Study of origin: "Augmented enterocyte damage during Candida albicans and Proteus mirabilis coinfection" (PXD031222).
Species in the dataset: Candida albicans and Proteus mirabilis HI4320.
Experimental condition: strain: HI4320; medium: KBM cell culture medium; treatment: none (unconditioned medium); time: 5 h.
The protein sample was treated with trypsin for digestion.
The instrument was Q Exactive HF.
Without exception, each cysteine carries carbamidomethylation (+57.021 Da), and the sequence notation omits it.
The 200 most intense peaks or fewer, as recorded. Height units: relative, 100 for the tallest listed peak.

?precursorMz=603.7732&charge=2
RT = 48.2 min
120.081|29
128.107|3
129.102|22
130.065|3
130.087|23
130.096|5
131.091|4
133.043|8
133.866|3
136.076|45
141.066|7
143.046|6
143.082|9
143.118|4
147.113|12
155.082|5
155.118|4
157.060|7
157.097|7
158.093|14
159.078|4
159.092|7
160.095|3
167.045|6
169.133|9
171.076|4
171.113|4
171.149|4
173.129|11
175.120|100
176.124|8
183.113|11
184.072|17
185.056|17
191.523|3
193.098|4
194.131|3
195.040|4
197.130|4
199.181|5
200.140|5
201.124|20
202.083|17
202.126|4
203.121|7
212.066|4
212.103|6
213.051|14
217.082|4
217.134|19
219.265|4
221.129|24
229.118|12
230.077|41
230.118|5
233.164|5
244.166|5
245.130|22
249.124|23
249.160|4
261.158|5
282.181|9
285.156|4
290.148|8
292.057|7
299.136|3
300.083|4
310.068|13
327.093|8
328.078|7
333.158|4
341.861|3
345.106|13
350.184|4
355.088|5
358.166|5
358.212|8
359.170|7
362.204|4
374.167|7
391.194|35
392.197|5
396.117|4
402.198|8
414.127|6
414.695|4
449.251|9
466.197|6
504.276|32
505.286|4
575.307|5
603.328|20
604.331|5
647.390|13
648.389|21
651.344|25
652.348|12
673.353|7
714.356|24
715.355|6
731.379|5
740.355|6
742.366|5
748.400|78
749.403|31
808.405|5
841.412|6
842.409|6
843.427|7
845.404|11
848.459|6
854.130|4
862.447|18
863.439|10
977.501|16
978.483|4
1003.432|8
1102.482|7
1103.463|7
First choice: NDDNPFITDR
Chance of being right: 99%
Other possibilities: none close
Modifications: none; Formula: C50H75N15O20; Precursor error: +0.5 ppm; Intensity explained: 41%; Bond coverage: 8 of 9; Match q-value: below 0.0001; Source protein: Lysine--tRNA ligase (lysS, B4F0M6); Protein positions: 403-412
Ion assignments: 175.12 y1 +R; 290.15 y2 +D; 391.19 y3 +T; 504.28 y4 +I; 651.34 y5 +F; 748.40 y6 +P; 862.45 y7 +N; 230.08 b2 +ND; 345.11 b3 +D; 158.09 y1-NH3; 374.17 y3-NH3; 731.38 y6-NH3; 845.40 y7-NH3; 212.07 b2-H2O; 213.05 b2-NH3; 327.09 b3-H2O; 328.08 b3-NH3; 202.08 a2; 358.21 PFI internal; 359.17 NPF internal; 120.08 imm(F); 176.12 y1 M+1; 392.20 y3 M+1; 652.35 y5 M+1; 749.40 y6 M+1